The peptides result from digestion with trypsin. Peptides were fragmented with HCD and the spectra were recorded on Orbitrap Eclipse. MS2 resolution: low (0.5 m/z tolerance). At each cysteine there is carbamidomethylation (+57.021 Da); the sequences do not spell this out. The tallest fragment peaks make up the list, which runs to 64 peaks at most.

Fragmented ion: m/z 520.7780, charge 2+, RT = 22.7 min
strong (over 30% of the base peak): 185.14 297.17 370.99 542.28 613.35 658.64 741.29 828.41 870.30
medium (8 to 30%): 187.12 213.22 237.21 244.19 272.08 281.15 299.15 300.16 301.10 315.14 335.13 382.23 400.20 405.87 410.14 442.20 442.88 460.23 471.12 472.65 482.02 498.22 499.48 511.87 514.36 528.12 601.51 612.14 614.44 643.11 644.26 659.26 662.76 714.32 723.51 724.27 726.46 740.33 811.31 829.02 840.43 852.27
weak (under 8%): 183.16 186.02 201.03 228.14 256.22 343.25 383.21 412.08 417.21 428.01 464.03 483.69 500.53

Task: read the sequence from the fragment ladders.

The neutral mass of the precursor (m/z 520.7780, 2+) is 1039.541 Da.

The y ladder begins at 19.018 (water plus a proton) and is read from the C-terminus:
y2 272.08: +253.06 = possibly P + R (order not shown)
y3 343.25: +71.17 = A
y4 471.12: +127.87 = K/Q
y5 542.28: +71.16 = A
y6 613.35: +71.07 = A
y7 726.46: +113.11 = L/I
y8 840.43: +113.97 = N
Step from the final y ion to the whole peptide (MH+): 200.12 = possibly A + E, or L/I + S, or T + V (order not shown)

b series, reading in from the N-terminus, initial value a proton (1.007):
b2 201.03: +200.02 = possibly A + E, or L/I + S, or T + V (order not shown)
b3 315.14: +114.11 = N

Result: [gap 200.02]NLAA(K/Q)A[gap 253.06], incomplete where a mass is shown. Any L could be I.

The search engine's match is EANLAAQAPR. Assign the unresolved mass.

200.02 Da is EA, whose residues add up to 200.080.
253.06 Da is PR, whose residues add up to 253.154.
Whole peptide: calculated 1039.541 Da, measured 1039.541.

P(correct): 0.99
Explained peaks: y6 = 613.35, y5 = 542.28, b3-H2O = 297.17, parent-H2O^2 = 511.87, y4 = 471.12, b3 = 315.14, y8 = 840.43, y2 = 272.08, a4 = 400.20, y7 = 726.46, b4-H2O = 410.14, y6+i = 614.44, b2 = 201.03, b2-H2O = 183.16, y3 = 343.25